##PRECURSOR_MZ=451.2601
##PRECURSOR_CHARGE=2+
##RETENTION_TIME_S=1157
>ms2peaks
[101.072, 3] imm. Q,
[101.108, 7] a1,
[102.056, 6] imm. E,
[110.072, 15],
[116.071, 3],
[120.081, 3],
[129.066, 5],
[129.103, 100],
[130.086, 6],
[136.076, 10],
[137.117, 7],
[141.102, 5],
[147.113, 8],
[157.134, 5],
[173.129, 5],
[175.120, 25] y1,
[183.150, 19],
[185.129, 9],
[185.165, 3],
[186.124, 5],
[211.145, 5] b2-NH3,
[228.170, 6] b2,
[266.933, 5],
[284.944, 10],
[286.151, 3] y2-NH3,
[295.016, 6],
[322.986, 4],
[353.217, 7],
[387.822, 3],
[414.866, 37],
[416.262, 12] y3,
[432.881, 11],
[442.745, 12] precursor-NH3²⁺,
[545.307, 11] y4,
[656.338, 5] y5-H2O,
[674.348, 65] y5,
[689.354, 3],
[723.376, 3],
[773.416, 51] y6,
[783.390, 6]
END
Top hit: KVEELQR - 99%
Molecular formula: C38H68N12O13
Calculated monoisotopic mass: 900.5029 Da
Mass error: +3.1 ppm
Intensity explained: 41%
Bond coverage: 5 of 6
Precursor neutral mass: 900.506 Da
Stretches of unproven order: L5-Q6

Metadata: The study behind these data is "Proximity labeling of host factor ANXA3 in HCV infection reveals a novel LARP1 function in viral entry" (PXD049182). The study looks for host proteins near annexin A3 (ANXA3) in hepatitis C virus-infected hepatoma cells, using BioID2 proximity labeling with SILAC quantification. ANXA3-BioID2 or BioID2-only cells, HCV-infected or uninfected, were biotin-labeled. Recorded for this sample: organism: Homo sapiens; hepatitis C virus; strain: Huh7.5; material: cell lysate streptavidin pull-down; extract: biotinylated proteins, streptavidin enrichment, in-gel trypsin digest. The protease here was trypsin. Which instrument and fragmentation? Q Exactive and HCD.